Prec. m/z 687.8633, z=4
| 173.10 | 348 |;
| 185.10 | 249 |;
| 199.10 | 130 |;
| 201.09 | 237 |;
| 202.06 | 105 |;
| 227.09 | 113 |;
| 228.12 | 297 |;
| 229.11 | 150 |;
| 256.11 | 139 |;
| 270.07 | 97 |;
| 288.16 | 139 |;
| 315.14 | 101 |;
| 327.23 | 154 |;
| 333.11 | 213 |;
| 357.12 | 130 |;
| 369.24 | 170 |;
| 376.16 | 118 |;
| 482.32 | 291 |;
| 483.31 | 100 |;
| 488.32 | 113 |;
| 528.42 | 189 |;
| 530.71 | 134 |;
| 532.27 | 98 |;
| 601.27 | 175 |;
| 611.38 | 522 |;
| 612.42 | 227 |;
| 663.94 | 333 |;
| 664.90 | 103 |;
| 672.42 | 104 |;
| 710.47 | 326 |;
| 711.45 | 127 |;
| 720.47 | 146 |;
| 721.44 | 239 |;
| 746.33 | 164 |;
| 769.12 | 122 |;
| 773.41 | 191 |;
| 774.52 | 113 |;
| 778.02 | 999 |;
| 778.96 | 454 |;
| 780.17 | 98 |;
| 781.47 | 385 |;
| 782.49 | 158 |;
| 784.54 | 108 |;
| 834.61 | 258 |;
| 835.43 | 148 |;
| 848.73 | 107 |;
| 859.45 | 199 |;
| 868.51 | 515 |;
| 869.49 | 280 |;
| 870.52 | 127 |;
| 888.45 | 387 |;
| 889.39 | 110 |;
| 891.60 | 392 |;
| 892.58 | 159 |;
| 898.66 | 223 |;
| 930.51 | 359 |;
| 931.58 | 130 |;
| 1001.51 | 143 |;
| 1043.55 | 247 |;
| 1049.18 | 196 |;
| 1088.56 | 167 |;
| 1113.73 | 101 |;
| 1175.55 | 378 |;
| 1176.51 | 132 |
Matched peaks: 185.10 -> y1 | 256.11 -> y2 | 369.24 -> y3 | 482.32 -> y4 | 611.38 -> y5 | 710.47 -> y6 | 781.47 -> y7 | 868.51 -> y8 | 663.94 -> b11 2+ | 720.47 -> b12 2+ | 778.02 -> b13 2+ | 834.61 -> b14 2+ | 891.60 -> b15 2+ | 483.31 -> y4 13C | 612.42 -> y5 13C | 711.45 -> y6 13C | 782.49 -> y7 13C | 869.49 -> y8 13C
Peptide matches:
* IGYFSQHHVEQLDLNVSAVELLAR(+10), 0.99
Modified residues: a heavy SILAC label on R24; Formula: C117[13C]6H192N30[15N]4O37; Theoretical neutral mass: 2747.4270 Da; Error: -1.1 ppm; Matched intensity: 41%; Cleavages seen: 13 of 23; Measured neutral mass: 2747.424 Da; Order taken from the database: I1-Q11

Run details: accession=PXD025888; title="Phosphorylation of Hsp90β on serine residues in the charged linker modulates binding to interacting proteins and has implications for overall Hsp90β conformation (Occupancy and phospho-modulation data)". Sample organism: Homo sapiens. Data acquired on Orbitrap Fusion. MS2 resolution: low (0.5 m/z tolerance).